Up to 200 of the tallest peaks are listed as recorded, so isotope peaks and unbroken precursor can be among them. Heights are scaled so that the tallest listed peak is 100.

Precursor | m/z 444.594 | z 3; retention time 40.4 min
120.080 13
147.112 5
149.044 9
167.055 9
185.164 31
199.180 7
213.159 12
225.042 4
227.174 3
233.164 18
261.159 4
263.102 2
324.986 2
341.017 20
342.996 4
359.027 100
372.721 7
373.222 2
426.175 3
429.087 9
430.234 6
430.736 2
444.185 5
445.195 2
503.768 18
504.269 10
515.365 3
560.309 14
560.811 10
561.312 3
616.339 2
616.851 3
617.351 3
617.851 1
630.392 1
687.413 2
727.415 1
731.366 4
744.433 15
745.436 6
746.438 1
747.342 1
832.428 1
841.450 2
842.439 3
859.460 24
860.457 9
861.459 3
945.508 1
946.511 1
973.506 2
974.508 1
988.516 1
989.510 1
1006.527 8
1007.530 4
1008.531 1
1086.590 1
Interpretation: VLLFDGGDRVLK
Confidence in the match: almost certain
Close rivals: none
Explained intensity: 60%
Bond coverage: 10 of 11
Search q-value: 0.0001
Observed mass: 1330.760 Da
What each peak is: 185.16 a2+; 859.46 y8+; 233.16 internal-LF-CO; 503.77 y9++; 744.43 y7+; 560.31 y10++; 120.08 imm(F); 213.16 b2+; 560.81 y10++ isotope; 504.27 y9++ isotope; 860.46 y8+ isotope; 1006.53 y9+; 372.72 y7++; 199.18 internal-LL-CO; 430.23 y8++; 745.44 y7+ isotope; 147.11 y1+; 1007.53 y9+ isotope; 261.16 internal-LF; 515.37 y4+; 561.31 y10++ 2nd isotope; 617.35 y11++ isotope; 227.17 internal-LL; 616.85 y11++; 842.44 y8-NH3+; 861.46 y8+ 2nd isotope; 263.10 internal-FD; 373.22 y7++ isotope; 973.51 b9+; 841.45 y8-H2O+; 687.41 y6+; 430.74 y8++ isotope; 974.51 b9+ isotope; 746.44 y7+ 2nd isotope; 988.52 y9-H2O+; 945.51 a9+; 1008.53 y9+ 2nd isotope; 617.85 y11++ 2nd isotope; 946.51 a9+ isotope; 630.39 y5+

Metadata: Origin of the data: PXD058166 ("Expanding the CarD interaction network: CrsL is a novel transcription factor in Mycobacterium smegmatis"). Species of origin: Mycolicibacterium smegmatis. Recorded for this sample: material: cells; genotype: ApeB-FLAG; treatment: anhydrotetracycline induction; dose: 10 ng/mL anhydrotetracycline; time: stationary phase (24 h); medium: Middlebrook 7H9 with 0.2% glycerol and 0.05% Tween 80; extract: anti-FLAG immunoprecipitation eluate. Proteins were digested with trypsin. Note that the data were acquired on Orbitrap Fusion Lumos with HCD fragmentation.